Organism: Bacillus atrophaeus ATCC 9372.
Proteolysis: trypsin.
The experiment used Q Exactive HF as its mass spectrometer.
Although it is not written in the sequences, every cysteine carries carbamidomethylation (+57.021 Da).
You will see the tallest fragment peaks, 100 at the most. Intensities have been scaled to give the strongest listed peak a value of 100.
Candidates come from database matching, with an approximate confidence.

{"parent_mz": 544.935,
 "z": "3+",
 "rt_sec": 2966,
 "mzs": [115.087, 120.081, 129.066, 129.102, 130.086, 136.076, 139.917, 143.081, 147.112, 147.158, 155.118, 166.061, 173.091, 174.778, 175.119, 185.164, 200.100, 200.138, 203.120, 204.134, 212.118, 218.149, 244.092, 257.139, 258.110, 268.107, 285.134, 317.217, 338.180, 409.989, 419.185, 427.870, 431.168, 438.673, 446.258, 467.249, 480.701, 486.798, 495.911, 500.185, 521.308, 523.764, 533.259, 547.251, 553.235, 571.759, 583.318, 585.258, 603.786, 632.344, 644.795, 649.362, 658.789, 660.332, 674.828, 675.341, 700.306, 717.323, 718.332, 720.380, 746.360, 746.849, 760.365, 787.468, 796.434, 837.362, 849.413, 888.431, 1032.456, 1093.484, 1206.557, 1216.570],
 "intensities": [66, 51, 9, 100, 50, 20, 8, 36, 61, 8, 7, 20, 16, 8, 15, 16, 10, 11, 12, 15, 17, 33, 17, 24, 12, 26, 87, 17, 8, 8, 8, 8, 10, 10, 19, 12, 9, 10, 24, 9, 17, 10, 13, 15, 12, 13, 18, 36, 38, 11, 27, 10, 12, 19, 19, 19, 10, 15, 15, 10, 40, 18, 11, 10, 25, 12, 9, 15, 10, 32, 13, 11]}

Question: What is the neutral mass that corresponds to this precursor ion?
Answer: From (m/z − 1.00728) × 3 we get 1631.783 Da.

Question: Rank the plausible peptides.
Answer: FHNETAHFQGFVAK
How sure: 99%

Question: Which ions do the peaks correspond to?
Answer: F immonium 120.08, y1-H2O 129.10, y1-NH3 130.09, y1 147.11, y2-H2O 200.14, y2 218.15, a2 257.14, b2 285.13, y3 317.22, b7²⁺ 419.19, y8²⁺ 467.25, y13³⁺ 495.91, y5 521.31, b10²⁺ 585.26, y6-NH3 632.34, y6 649.36, b11²⁺ 658.79, y12²⁺ 674.83, b6 700.31, y7 796.43, b7 837.36
Further peaks fit a co-eluting peptide: AAGDLLDEEHHGLEK/3 at m/z 545.26, with b2 143.08, b3 200.10, y4 446.26, y5 583.32, y6 720.38, y7 849.41, y9 1093.48